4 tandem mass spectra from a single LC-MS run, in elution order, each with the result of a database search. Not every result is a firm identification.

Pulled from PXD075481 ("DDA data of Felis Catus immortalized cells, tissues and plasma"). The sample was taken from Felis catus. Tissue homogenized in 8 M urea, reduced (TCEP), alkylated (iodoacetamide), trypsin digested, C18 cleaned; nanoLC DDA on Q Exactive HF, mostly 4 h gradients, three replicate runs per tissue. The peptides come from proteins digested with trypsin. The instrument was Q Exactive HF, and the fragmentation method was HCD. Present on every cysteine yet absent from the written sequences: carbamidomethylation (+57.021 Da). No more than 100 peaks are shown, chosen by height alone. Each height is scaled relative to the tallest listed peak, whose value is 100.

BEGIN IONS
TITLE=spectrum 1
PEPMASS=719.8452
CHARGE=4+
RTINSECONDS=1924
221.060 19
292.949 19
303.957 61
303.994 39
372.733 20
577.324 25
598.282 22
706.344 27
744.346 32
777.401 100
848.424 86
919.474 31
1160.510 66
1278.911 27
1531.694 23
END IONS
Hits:
- KAEGAGTEEEGTPKENEAQAAAETTEVK at M+1, probability 0.55
Observed mass: 2875.352 Da (M+1 peak)
Labelled peaks: y5 577.324, y7 777.401, y8 848.424, y9 919.474, b8 744.346, b12 1160.510, b7-NH3 598.282

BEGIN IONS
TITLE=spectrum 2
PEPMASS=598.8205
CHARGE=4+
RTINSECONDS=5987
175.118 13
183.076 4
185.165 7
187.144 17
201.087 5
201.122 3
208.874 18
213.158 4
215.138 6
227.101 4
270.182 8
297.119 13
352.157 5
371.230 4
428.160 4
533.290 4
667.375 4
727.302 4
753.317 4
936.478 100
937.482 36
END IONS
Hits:
- EANMEGIVTIVGLKPETTYAVR at M+1, probability 0.60
Observed mass: 2391.253 Da (M+1 peak)
Labelled peaks: y1 175.118, y8 936.478, y12²⁺ 667.375, b2 201.087, b2-H2O 183.076, b3-H2O 297.119, b4-H2O 428.160, b7-H2O 727.302, int. IV-CO 185.165, int. TI-CO 187.144, int. VT 201.122, int. IV 213.158, int. TI 215.138, int. PE 227.101, int. GIV 270.182, int. GIVT 371.230, y8 M+1 937.482

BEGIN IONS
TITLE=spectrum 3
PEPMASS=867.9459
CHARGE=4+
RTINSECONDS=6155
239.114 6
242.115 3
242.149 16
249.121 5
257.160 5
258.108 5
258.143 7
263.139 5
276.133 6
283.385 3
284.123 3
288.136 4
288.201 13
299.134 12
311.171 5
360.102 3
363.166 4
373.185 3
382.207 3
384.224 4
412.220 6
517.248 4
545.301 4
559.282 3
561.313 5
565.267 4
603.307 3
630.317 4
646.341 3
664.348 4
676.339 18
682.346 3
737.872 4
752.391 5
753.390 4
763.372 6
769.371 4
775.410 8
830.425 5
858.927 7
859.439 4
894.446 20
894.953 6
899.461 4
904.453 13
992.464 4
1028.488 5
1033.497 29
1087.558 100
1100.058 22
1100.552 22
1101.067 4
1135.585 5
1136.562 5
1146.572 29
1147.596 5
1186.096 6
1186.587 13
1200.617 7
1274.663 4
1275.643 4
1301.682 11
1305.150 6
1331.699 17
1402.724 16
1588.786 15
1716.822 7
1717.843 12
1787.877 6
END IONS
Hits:
- LGASTSAVATHTTAPSGGLAGAGEAGKLEEVMQELR at M+1, probability 0.99
Mods: none; Backbone bonds with an ion: 19 of 35; Observed mass: 3467.754 Da (M+1 peak)
Labelled peaks: y2 288.201, y4 545.301, y5 676.339, y6 775.410, y7 904.453, y8 1033.497, y8²⁺ 517.248, y9 1146.572, y10 1274.663, y11 1331.699, y12 1402.724, y14 1588.786, y15²⁺ 830.425, y16 1716.822, y16²⁺ 858.927, y17 1787.877, y17²⁺ 894.446, y22²⁺ 1100.058, y23²⁺ 1135.585, y24²⁺ 1186.096, y26²⁺ 1305.150, b3 242.149, b4-H2O 311.171, b5-H2O 412.220, int. TH 239.114, int. AGK 257.160, int. QE 258.108, int. SAV 258.143, int. PSGG 299.134, y17²⁺ M+1 894.953, y22²⁺ M+1 1100.552

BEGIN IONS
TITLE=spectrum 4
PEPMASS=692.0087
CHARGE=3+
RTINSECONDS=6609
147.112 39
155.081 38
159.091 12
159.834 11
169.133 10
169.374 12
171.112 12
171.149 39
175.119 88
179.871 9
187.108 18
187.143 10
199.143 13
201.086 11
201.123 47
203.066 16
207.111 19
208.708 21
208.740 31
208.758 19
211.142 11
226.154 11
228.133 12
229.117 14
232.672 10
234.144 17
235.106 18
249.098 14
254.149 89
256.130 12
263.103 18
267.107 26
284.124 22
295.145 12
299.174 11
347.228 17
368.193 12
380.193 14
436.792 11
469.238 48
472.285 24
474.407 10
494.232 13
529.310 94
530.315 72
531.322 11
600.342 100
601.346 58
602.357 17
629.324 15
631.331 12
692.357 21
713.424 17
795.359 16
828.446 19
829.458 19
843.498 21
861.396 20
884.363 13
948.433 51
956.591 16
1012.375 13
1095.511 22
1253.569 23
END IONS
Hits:
- [+26.0157]-LNNTPGVVSAFSTMMSVHR, probability 0.90
Mods: an acetaldehyde adduct on the N-terminus; Backbone bonds with an ion: 9 of 18; Observed mass: 2073.004 Da
Labelled peaks: y1 175.119, y5 629.324, y7 861.396, y8 948.433, y9 1095.511, y11 1253.569, b2 254.149, b3 368.193, b4 469.238, a2 226.154, int. TPG 256.130